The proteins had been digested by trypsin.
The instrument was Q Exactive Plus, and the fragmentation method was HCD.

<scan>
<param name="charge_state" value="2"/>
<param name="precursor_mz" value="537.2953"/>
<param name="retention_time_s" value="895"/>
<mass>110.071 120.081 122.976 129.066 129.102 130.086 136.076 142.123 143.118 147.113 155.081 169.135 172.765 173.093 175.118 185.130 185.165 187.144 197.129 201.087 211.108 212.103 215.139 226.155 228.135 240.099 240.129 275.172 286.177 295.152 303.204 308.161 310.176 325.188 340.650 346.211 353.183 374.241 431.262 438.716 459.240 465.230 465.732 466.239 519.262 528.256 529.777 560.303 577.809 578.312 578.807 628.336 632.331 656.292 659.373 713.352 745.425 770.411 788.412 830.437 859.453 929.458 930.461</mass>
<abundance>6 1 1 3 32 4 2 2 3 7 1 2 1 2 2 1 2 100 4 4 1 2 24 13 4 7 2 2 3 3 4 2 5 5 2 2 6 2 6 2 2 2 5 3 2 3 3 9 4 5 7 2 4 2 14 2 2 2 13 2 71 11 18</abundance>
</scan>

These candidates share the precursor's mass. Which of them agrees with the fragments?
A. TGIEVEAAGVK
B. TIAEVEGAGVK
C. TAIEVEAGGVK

The answer is B.

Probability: 99%
Peaks accounted for: 129.07 internal GA, 129.10 y1-H2O, 130.09 y1-NH3, 147.11 y1, 173.09 internal AE-CO, 185.13 internal IA, 187.14 a2, 197.13 b2-H2O, 201.09 internal AE, 215.14 b2, 228.14 internal AGV, 286.18 b3, 303.20 y3, 374.24 y4, 431.26 y5, 560.30 y6, 659.37 y7, 770.41 y8-H2O, 788.41 y8, 859.45 y9